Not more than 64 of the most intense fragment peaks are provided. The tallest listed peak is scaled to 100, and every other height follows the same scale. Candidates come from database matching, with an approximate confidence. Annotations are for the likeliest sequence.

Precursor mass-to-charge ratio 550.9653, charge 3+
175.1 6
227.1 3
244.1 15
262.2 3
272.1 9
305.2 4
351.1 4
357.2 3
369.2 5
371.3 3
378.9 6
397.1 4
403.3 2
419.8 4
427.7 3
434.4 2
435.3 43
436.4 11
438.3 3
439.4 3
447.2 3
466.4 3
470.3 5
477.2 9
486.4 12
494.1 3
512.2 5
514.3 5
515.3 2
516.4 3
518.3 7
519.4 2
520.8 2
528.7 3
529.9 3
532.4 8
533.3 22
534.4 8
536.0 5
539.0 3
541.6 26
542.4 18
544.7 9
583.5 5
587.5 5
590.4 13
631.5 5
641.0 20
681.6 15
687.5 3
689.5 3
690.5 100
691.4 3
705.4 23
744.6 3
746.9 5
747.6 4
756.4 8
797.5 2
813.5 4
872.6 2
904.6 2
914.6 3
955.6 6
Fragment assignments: {"y13^2": 690.5, "y12^2": 641.0, "y13-H2O^2": 681.6, "a2 or y4^2": 244.1, "y11^2": 590.4, "b2": 272.1, "y7": 756.4, "y14^2": 746.9, "b7^2": 419.8, "y8": 813.5, "b3": 371.3, "y9": 914.6}
Shortlist:
1. [+57.0215]-TLVTHQTGPDGQVIK [highly likely]
Elemental formula: C71H119N21O24
Calculated monoisotopic mass: 1649.8737 Da
Mass error: +0.2 ppm
Share of listed intensity explained: 37%
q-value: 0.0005
Protein: Succinate--CoA ligase [ADP-forming] subunit beta (sucC, P80886)
Position in protein: 80-94
Species: Bacillus subtilis

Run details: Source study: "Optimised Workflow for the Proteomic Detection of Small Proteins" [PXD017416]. Organism: Bacillus subtilis subsp. subtilis str. 168. Recorded for this sample: strain: 168 trp+; material: cells; extract: trypsin digest; method: LTQ Orbitrap Elite, CID. Digest: trypsin. Fragmentation type: CID. Fragments were measured at unit resolution, so match them within 0.5 m/z.